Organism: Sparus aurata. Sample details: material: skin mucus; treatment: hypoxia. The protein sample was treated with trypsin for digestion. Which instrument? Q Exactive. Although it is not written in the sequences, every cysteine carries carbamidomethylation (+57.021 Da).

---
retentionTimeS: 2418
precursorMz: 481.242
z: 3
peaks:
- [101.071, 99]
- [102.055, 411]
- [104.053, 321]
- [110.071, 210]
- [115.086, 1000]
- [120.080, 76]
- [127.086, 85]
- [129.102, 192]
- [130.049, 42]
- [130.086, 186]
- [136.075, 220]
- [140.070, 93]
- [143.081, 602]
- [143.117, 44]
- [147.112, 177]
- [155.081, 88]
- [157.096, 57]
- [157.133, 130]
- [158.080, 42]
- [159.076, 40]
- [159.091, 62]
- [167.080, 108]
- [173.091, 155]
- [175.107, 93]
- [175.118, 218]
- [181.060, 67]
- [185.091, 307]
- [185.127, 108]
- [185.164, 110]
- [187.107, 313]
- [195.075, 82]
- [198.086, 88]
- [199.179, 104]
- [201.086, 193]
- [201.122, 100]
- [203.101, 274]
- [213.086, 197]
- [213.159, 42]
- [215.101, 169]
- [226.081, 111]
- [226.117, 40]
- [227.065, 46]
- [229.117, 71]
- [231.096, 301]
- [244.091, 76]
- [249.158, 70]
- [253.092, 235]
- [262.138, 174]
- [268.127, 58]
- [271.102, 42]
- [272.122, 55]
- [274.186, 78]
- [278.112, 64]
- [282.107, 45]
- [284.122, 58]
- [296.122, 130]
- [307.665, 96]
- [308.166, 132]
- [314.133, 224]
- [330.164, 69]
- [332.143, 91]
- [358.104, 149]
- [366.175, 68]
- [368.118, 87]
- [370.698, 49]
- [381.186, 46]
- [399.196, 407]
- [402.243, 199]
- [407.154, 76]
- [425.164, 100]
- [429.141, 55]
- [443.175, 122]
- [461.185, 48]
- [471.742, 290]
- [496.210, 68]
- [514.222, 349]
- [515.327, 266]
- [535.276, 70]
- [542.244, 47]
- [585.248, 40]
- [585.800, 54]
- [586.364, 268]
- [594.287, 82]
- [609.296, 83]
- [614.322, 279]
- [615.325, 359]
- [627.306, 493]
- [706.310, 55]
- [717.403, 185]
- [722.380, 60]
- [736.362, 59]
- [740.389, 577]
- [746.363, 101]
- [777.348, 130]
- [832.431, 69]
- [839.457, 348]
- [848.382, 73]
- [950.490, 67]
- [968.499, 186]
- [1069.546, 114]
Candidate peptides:
#1 AAETTEVLLDHDK - confident
Matched intensity: 43%
Source protein: Arginine--tRNA ligase, cytoplasmic (RARS1, A0A671U902)
Residues: 566-578
Organism: Sparus aurata
Identified fragments: E immonium at 102.055, H immonium at 110.071, a2 at 115.086, y1-18 at 129.102, y1-17 at 130.086, b2 at 143.081, y1 at 147.112, y2 at 262.138, b3 at 272.122, internal ETT-18 at 314.133, internal TEV at 330.164, internal ETT at 332.143, internal LDH at 366.175, internal DHD at 368.118, y6^2+ at 370.698, y3-18 at 381.186, y3 at 399.196, internal ETTE at 461.185, y4-18 at 496.210, y4 at 514.222, y9^2+ at 535.276, b6-18 at 585.248, y10^2+ at 585.800, y5-18 at 609.296, y5 at 627.306, y6-18 at 722.380, y6 at 740.389, y7 at 839.457, y8-18 at 950.490, y8 at 968.499, y9 at 1069.546
Apparently also in the isolation window: QDMALQVR, charge 2, m/z 480.75; its peaks: y1 at 175.118, b2 at 244.091, y2 at 274.186, y3 at 402.243, y4 at 515.327, y5 at 586.364, y6 at 717.403, y7 at 832.431